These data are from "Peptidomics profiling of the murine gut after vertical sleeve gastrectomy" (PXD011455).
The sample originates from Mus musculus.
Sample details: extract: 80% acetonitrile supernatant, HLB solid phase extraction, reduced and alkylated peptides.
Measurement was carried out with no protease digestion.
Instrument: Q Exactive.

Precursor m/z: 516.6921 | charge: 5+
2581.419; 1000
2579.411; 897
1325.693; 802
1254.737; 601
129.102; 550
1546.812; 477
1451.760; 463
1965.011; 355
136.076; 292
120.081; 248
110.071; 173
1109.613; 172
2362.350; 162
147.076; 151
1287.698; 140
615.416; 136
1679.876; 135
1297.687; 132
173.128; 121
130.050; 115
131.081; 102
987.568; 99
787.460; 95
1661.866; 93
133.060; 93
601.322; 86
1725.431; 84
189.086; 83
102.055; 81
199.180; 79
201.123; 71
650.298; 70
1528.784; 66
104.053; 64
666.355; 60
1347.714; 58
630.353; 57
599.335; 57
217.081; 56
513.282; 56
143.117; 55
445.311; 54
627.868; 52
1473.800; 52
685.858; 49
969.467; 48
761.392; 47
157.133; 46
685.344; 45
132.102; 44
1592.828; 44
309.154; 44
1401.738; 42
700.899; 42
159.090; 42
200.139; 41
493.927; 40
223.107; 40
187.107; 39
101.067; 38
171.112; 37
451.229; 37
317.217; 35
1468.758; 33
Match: SEYRPKIKGEHPGLSIGDVAKKLG
Match probability: 0.90
Modified residues: none
Formula: C115H191N33O34
Theoretical neutral mass: 2578.4231 Da
Species: Mus musculus
Annotation:
mz,ion
2579.41,p
1325.69,b11
1254.74,y13
1965.01,b18
136.08,immonium Y
110.07,immonium H
615.42,y6
1679.88,b15
1297.69,a11
787.46,y8
1661.87,b15-H2O
189.09,a2
102.06,immonium E
217.08,b2
513.28,p-NH3 5+
445.31,y4
627.87,y13 2+
761.39,b6
493.93,b13 3+
171.11,y2-H2O
317.22,y3